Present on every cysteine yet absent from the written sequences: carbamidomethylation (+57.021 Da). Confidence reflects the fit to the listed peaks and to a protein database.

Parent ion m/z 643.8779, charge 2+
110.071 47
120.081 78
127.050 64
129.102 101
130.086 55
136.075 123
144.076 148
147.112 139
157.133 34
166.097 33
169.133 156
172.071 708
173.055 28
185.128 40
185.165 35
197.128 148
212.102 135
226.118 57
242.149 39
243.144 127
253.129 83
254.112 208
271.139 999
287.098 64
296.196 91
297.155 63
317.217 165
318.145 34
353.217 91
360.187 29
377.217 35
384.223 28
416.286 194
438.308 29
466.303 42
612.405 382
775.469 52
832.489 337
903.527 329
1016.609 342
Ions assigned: 147.112 y1, 317.217 y3, 416.286 y4, 612.405 y6, 775.469 y7, 832.489 y8, 903.527 y9, 1016.609 y10, 172.071 b2, 271.139 b3, 384.223 b4, 129.102 y1-H2O, 130.086 y1-NH3, 253.129 b3-H2O, 254.112 b3-NH3, 144.076 a2, 243.144 a3, 157.133 internal-LA-CO, 169.133 internal-PV-CO, 185.128 internal-LA, 197.128 internal-PV, 242.149 internal-LAG, 296.196 internal-PVV, 318.145 internal-GYP, 353.217 internal-PVVG, 466.303 internal-PVVGI, 136.075 imm(Y)
Shortlist:
1. NGVLAGYPVVGIK - very high
PTMs: none; Molecular formula: C60H99N15O16; Theoretical neutral mass: 1285.7394 Da; Backbone bonds with an ion: 9 of 12; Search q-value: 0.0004; Measured neutral mass: 1285.741 Da; Order not fixed by the main ion series: N1-G2, P8-V9, G11-I12

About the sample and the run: enzyme=trypsin. Tandem mass spectra were obtained on Q Exactive. Multiply charged fragments may be listed at their singly charged m/z, since the data were charge-deconvoluted.